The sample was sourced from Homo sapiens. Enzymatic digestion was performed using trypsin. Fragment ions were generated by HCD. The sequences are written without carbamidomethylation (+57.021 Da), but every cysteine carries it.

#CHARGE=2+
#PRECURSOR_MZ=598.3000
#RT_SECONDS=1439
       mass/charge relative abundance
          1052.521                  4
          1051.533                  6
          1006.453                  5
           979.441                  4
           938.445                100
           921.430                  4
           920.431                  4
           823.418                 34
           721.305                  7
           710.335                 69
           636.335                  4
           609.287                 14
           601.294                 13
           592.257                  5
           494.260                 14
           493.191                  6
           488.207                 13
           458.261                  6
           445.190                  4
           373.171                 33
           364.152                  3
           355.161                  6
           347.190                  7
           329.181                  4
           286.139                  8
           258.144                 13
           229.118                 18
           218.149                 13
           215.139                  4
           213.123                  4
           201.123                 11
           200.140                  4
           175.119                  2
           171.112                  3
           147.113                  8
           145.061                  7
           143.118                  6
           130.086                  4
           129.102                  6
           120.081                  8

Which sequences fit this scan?
SGIDITDFQ(+0.98)AK - very likely

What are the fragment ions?
ion	m/z
y1+	147.113
y2+	218.149
y3+	347.190
y4+	494.260
y5+	609.287
y6+	710.335
y7+	823.418
y8+	938.445
y9+	1051.533
b2+	145.061
b3+	258.144
b4+	373.171
y1-H2O+	129.102
y1-NH3+	130.086
y2-H2O+	200.140
y2-NH3+	201.123
y3-H2O+	329.181
y5-NH3+	592.257
y8-H2O+	920.431
b4-H2O+	355.161
internal GI-CO	143.118
internal GI	171.112
internal IT	215.139
internal ID	229.118
internal GID	286.139
internal TDF	364.152
internal DITD	445.190
internal TDFQ(+0.98)	493.191
immonium F	120.081
y8-H2O+ isotope	921.430

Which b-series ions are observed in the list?
b2, b3 and b4.

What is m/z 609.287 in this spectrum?
Identity of m/z 609.287: y5+ - the last 5 residues (DFQAK), charge 1+.

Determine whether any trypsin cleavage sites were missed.
No, none.

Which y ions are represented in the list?
y1, y2, y3, y4, y5, y6, y7, y8 and y9.